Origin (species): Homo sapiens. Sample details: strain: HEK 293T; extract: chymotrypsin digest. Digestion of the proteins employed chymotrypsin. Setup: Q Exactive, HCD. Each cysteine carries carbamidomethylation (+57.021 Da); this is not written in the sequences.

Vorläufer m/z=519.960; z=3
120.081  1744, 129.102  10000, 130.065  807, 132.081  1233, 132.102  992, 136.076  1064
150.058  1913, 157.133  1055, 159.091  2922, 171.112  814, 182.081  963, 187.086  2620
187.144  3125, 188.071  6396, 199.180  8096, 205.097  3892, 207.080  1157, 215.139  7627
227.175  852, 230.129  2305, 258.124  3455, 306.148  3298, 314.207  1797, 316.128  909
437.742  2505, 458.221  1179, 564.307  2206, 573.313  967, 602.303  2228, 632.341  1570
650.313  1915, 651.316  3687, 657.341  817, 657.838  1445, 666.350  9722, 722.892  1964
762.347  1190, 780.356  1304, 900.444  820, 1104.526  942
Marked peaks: 205.097 (y1 +W), 632.341 (y5), 437.742 (y7++ +NK), 1104.526 (y9 +DD), 602.303 (y10++ +V), 666.350 (y11++ +K), 722.892 (y12++ +I), 227.175 (b2 +LI), 187.086 (y1-H2O), 316.128 (y2-H2O), 657.341 (y11-H2O++), 657.838 (y11-NH3++), 199.180 (a2), 458.221 (int KVDD), 159.091 (imm W)
Candidate peptides:
#1 LIKVDDNKKLGEW 0.99
Mods: none; Molecular formula: C71H116N18O21; Calculated monoisotopic mass: 1556.8562 Da; Cleavages seen: 7 of 12; Source protein: Small ribosomal subunit protein eS12 (RPS12, P25398); Organism: Homo sapiens; Specificity: one end was not made by the enzyme; Residues the ladder does not order: N7-K8, K9-E12